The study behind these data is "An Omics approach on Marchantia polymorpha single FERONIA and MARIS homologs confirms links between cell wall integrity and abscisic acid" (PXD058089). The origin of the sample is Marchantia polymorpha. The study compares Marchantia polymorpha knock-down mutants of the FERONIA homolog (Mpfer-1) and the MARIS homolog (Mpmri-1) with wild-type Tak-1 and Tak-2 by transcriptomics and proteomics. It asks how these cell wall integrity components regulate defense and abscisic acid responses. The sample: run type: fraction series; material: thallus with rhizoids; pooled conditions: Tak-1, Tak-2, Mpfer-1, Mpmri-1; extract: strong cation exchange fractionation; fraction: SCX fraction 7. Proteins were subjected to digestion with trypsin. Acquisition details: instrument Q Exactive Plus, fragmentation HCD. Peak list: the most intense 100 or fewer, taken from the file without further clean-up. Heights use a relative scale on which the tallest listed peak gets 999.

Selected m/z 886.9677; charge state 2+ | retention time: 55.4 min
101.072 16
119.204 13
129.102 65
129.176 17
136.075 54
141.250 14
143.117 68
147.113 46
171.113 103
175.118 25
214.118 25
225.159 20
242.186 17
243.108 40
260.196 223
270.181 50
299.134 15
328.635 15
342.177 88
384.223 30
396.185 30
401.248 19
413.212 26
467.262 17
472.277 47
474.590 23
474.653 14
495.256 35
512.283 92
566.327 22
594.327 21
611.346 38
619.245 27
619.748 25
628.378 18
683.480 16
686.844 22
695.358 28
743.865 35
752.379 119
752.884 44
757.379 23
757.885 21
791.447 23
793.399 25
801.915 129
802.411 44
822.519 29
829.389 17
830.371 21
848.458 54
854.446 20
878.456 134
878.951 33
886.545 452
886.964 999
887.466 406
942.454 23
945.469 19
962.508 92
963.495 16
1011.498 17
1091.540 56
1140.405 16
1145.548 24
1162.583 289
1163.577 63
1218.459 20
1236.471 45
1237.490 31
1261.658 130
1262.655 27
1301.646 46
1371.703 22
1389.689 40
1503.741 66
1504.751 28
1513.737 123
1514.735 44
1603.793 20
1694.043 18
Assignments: y1 = 147.113; y2 = 260.196; y4 = 472.277; y5 = 628.378; y6 = 791.447; y7 = 848.458; y8 = 962.508; y9 = 1091.540; y10 = 1162.583; y11 = 1261.658; y12 = 1389.689; y12^2 = 695.358; y13 = 1503.741; y13^2 = 752.379; y14^2 = 801.915; b2 = 171.113; b3 = 270.181; b4 = 384.223; b5 = 512.283; b6 = 611.346; b11 = 1145.548; b12 = 1301.646; b14 = 1513.737; b14^2 = 757.379; y1-H2O = 129.102; y8-NH3 = 945.469; y12-H2O = 1371.703; y12-NH3^2 = 686.844; y13-NH3^2 = 743.865; y14-NH3^2 = 793.399; b5-NH3 = 495.256; b6-NH3 = 594.327; a2 = 143.117; a3 = 242.186; parent-NH3^2 = 878.456; parent^2 = 886.964; int. VN = 214.118; int. NQ = 243.108; int. VNQ = 342.177; int. NQVA = 413.212; imm Q = 101.072; imm Y = 136.075; y13^2+i = 752.884; b14^2+i = 757.885; y14^2+i = 802.411; parent-NH3^2+i = 878.951; parent^2+i = 887.466; y10+i = 1163.577; y11+i = 1262.655; y13+i = 1504.751; b14+i = 1514.735
Peptide: AVVNQVAENGYRPDLK
Assignment confidence: 0.99
Theoretical neutral mass: 1771.9217 Da; Precursor error: -0.5 ppm; Matched intensity: 80%; Backbone bonds with an ion: 13 of 15; Neutral mass: 1771.921 Da